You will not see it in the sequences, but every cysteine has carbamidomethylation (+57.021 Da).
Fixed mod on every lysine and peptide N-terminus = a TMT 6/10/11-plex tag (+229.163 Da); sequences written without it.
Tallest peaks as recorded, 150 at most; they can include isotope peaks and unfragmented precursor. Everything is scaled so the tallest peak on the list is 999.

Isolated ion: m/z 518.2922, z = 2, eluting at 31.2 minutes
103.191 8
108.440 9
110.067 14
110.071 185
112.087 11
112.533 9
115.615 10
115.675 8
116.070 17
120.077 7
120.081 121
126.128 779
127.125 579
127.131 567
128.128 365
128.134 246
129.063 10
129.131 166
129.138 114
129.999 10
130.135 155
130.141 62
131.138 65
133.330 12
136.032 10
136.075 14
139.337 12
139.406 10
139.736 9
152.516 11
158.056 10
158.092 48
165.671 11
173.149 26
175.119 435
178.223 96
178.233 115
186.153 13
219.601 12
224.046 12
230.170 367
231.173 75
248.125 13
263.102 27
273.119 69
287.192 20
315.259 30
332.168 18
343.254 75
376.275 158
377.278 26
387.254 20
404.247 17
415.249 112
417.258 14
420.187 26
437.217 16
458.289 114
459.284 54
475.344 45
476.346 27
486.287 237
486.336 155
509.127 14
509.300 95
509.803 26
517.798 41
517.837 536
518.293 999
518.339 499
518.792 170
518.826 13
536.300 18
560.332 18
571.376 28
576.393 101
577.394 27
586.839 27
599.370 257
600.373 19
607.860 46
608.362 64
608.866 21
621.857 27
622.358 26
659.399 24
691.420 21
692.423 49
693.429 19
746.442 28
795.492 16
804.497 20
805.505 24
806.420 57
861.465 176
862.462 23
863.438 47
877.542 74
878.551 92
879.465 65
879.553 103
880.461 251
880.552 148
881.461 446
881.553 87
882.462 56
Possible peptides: {"GQALFDR": 0.90}
PTMs: only the fixed ones
Precursor error: -1.3 ppm
Intensity explained: 59%
Backbone bonds with an ion: 6 of 6
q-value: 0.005
Species: Rattus norvegicus
Peak annotations: y_1 at 175.119, y_3 at 437.217, b_1 at 287.192, b_2 at 415.249, b_3 at 486.287, b_4 at 599.370, b_5 at 746.442, b_6 at 861.465, y_1-NH3 at 158.092, y_2-NH3 at 273.119, y_3-NH3 at 420.187, a_2 at 387.254, a_3 at 458.289, a_4 at 571.376, parent 2+ at 518.293, R-NH3 immonium at 112.087, F immonium at 120.081, tag ion at 230.170, reporter ion at 126.128, reporter ion at 127.125, reporter ion at 127.131, reporter ion at 128.128, reporter ion at 128.134, reporter ion at 129.131, reporter ion at 129.138, reporter ion at 130.135, reporter ion at 130.141, reporter ion at 131.138, tag ion M+1 at 231.173, parent 2+ M+1 at 518.792, b_4 M+1 at 600.373, b_6 M+1 at 862.462

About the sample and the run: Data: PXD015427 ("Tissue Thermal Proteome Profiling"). The sample was prepared from Rattus norvegicus. Thermal proteome profiling is applied to tissues from animals dosed with the histone deacetylase inhibitor panobinostat, and to whole blood, to map proteome-wide thermal stability and organ-specific target and off-target engagement. Samples heated across a temperature range are multiplexed with TMT10 labels, so each run holds several temperature points. Peptides were produced with trypsin as the protease. The spectra come from Q Exactive, and fragmentation was by HCD.